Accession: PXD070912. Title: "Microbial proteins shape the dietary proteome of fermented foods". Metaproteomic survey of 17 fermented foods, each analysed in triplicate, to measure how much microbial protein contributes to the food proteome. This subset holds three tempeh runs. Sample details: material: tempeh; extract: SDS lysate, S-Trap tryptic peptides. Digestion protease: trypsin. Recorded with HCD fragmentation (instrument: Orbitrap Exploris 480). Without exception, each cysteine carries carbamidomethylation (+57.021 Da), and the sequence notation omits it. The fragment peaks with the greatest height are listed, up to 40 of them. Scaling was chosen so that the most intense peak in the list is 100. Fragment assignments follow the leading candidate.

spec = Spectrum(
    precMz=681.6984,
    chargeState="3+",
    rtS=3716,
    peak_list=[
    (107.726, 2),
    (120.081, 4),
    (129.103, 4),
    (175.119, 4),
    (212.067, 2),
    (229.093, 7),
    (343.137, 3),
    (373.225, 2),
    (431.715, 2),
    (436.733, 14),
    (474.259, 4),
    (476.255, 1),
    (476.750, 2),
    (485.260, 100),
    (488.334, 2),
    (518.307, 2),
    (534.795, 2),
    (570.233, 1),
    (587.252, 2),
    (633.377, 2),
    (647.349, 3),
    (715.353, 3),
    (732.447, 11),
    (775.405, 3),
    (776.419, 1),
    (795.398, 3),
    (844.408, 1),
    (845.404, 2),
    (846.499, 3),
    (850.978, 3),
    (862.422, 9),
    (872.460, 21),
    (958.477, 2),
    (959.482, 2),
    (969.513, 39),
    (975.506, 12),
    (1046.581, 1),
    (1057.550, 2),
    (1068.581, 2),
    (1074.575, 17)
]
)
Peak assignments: 175.119 y1 +R | 518.307 y4 +SQK | 647.349 y5 +E | 775.405 y6 +Q | 872.460 y7 +P | 436.733 y7²⁺ | 969.513 y8 +P | 485.260 y8²⁺ | 1068.581 y9 +V | 534.795 y9²⁺ | 850.978 y14²⁺ | 229.093 b2 +NN | 343.137 b3 +N | 587.252 b5 +PF | 715.353 b6 +K | 862.422 b7 +F | 431.715 b7²⁺ | 975.506 b8 +L | 1074.575 b9 +V | 476.255 y8-H2O²⁺ | 476.750 y8-NH3²⁺ | 212.067 b2-NH3 | 570.233 b5-NH3 | 844.408 b7-H2O | 958.477 b8-NH3 | 1057.550 b9-NH3 | 1046.581 a9 | 373.225 internal PFK | 633.377 internal PFKFL | 732.447 internal PFKFLV | 120.081 immonium F | 959.482 b8-NH3 isotope
Likeliest peptide: NNNPFKFLVPPQESQKR
Confidence: 0.99
Close rivals: nothing close
Modifications: none
Molecular formula: C92H143N27O26
Calculated mass: 2042.0698 Da
Error: +1.8 ppm
Backbone bonds with an ion: 12 of 16